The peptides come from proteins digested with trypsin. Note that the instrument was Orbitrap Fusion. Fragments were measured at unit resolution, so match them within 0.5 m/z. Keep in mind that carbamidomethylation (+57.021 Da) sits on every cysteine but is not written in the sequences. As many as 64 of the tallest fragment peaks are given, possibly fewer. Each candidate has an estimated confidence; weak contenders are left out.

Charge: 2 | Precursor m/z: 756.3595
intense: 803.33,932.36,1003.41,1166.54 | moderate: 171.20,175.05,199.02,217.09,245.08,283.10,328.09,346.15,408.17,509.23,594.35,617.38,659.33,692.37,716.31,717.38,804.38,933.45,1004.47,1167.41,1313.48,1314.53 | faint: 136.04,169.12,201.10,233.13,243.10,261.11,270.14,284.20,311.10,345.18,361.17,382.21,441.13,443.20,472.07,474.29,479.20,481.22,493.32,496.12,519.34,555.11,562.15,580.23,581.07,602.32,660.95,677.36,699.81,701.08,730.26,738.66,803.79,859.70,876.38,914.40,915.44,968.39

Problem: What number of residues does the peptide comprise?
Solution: 14 residues in total.

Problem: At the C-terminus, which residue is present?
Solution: That is arginine (R).

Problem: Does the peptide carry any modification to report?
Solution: Negative.

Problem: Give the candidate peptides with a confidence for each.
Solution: TPFYAESGGQIADR
How sure: 0.99

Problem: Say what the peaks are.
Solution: [(175.05, "y1 +R"), (361.17, "y3 +AD"), (474.29, "y4 +I"), (602.32, "y5 +Q"), (659.33, "y6 +G"), (716.31, "y7 +G"), (803.33, "y8 +S"), (932.36, "y9 +E"), (1003.41, "y10 +A"), (1166.54, "y11 +Y"), (1313.48, "y12 +F"), (199.02, "b2 +TP"), (346.15, "b3 +F"), (509.23, "b4 +Y"), (580.23, "b5 +A"), (914.40, "y9-H2O"), (493.32, "y10-H2O 2+"), (328.09, "b3-H2O"), (562.15, "b5-H2O"), (481.22, "a4"), (136.04, "imm. Y"), (717.38, "y7 M+1"), (933.45, "y9 M+1"), (1004.47, "y10 M+1"), (1167.41, "y11 M+1"), (1314.53, "y12 M+1")]

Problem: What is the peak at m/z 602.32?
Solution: m/z: 602.32 | Ion: y5 | Description: the last 5 residues (QIADR), charge 1+

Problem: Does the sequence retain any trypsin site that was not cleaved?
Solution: The peptide contains none.